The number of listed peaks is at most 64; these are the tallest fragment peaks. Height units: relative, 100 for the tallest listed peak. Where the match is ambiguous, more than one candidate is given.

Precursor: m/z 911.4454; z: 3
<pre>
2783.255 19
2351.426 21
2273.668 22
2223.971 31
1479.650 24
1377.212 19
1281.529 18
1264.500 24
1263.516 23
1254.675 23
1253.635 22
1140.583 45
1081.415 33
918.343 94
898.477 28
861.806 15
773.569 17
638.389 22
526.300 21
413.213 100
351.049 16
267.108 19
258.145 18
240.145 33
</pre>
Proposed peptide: (ac)-RM(ox)PC(cam)AEDYLSVVLNQLC(cam)VLHEK, very low; else (ac)-RMP(ox)C(cam)AEDYLSVVLNQLC(cam)VLHEK, very low
Too few site-determining ions to place the modification firmly.
Peak identities for the leading candidate: 258.145 y2-H2O, 267.108 int(HE), 413.213 y3, 526.300 y4, 898.477 y7, 918.343 b7, 1081.415 b8, 1140.583 y9, 1263.516 b10-H2O, 1264.500 b10-NH3, 1281.529 b10, 1479.650 b12

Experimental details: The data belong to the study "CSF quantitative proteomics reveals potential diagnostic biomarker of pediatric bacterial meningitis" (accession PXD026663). Derived from Homo sapiens. Conditions of this sample: material: cerebrospinal fluid. The digesting enzyme was trypsin. The instrument in this experiment was Q Exactive. The peak lists were processed by MaxQuant, which moves fragments of known charge to their 1+ m/z.